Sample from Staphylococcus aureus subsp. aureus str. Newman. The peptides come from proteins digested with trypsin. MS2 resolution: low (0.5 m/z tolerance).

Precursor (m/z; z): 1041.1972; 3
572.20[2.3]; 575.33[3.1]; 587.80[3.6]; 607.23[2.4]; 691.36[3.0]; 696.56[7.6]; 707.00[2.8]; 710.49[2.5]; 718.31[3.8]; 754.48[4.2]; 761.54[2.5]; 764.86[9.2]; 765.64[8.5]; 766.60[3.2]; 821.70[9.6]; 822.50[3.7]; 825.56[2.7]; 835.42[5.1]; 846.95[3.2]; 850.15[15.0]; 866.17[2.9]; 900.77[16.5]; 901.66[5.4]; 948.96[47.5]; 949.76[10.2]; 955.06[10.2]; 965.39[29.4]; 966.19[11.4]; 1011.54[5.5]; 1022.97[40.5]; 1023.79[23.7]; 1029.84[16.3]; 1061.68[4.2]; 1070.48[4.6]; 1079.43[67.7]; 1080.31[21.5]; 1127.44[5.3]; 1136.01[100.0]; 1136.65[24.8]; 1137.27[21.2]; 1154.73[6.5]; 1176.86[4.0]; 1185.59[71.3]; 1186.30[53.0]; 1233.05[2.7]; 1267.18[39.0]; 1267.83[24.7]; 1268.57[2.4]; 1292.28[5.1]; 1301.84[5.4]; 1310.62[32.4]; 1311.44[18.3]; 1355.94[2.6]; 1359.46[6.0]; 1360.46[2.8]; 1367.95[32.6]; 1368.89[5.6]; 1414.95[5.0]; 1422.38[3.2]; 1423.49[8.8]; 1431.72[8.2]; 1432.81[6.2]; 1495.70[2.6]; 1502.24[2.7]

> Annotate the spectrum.
572.20 (b5-H2O); 696.56 (y13++); 754.48 (y7); 764.86 (y14++); 821.70 (y15++); 835.42 (b7-NH3); 850.15 (y16++); 866.17 (b15++); 900.77 (y17++); 965.39 (b8 or y18++); 1022.97 (y19++); 1079.43 (y20++); 1136.01 (y21++); 1136.65 (y11-H2O); 1154.73 (y11); 1185.59 (y22++); 1267.18 (y23++); 1310.62 (y24++); 1423.49 (b12); 1431.72 (y26++ or b26-H2O++); 1495.70 (y27++)

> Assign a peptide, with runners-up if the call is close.
#1 MEQNSYVIIDETGIHAR[Label:13C(6)15N(4)]PATMLVQTASK[Label:13C(6)15N(2)] [high]

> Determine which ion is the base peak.
The ion at m/z 1136.01 is y21++, corresponding to the last 21 residues (IIDETGIHARPATMLVQTASK), charge 2+.

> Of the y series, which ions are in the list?
y7, y11, y13, y14, y15, y16, y17, y19, y20, y21, y22, y23, y24 and y27.

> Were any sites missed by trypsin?
There are none.